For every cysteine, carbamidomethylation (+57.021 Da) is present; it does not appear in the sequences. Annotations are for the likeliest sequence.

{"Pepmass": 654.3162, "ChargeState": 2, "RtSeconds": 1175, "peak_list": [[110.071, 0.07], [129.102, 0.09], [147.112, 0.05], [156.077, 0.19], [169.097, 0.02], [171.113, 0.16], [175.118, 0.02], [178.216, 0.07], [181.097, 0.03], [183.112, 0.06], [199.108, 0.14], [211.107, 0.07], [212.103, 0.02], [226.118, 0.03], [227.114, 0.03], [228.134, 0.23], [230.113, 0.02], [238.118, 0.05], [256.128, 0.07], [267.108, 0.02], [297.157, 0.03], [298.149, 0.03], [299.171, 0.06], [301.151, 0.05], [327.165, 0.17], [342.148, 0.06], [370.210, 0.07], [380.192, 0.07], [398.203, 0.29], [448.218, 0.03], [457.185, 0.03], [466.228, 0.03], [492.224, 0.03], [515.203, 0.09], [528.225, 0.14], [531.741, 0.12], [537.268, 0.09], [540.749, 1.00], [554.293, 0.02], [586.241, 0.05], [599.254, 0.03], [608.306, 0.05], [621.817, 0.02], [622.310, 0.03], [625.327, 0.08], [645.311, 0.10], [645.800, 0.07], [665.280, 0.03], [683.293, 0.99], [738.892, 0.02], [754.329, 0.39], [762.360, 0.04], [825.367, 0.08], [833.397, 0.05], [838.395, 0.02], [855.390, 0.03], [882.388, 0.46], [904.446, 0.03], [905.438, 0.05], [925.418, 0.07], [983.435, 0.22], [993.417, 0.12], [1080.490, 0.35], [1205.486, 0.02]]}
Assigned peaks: 110.071 Imm-H | 156.077 y1+ | 169.097 AP internal | 171.113 PT-CO internal | 181.097 PT-H2O internal | 199.108 PT internal | 211.107 b2-NH3+ | 212.103 NP internal | 226.118 PAG internal | 227.114 y2+ | 228.134 b2+ | 230.113 TGA internal | 238.118 PTG-H2O internal | 256.128 PTG internal | 297.157 GAAP internal | 298.149 y3+ | 301.151 TGAA internal | 327.165 PTGA internal | 342.148 y7++ | 398.203 PTGAA internal | 457.185 PAGCA internal | 466.228 b5-NH3+ | 492.224 y11++ | 515.203 y5+ | 528.225 PAGCAA internal | 531.741 y12-H2O++ | 537.268 b6-NH3+ | 540.749 y12++ | 554.293 b6+ | 586.241 y6+ | 608.306 b7-NH3+ | 625.327 b7+ | 645.311 precursor-H2O++ | 645.800 precursor-NH3++ | 683.293 y7+ | 754.329 y8+ | 825.367 y9+ | 882.388 y10+ | 983.435 y11+ | 1080.490 y12+
Candidate: LNPTGAAPAGCAAH
Confidence in the match: 0.90
Precursor error: +6.9 ppm
Bond coverage: 11 of 13
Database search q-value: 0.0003
Precursor neutral mass: 1306.618 Da
Termini: one end was not made by the enzyme
Residues whose order the peaks leave open: L1-N2, G10-C11

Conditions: Recorded for this sample: run type: standard; material: synthetic tryptic peptide pool. Fragmentation by HCD; spectra measured on Orbitrap Fusion ETD. Source: synthetic peptides.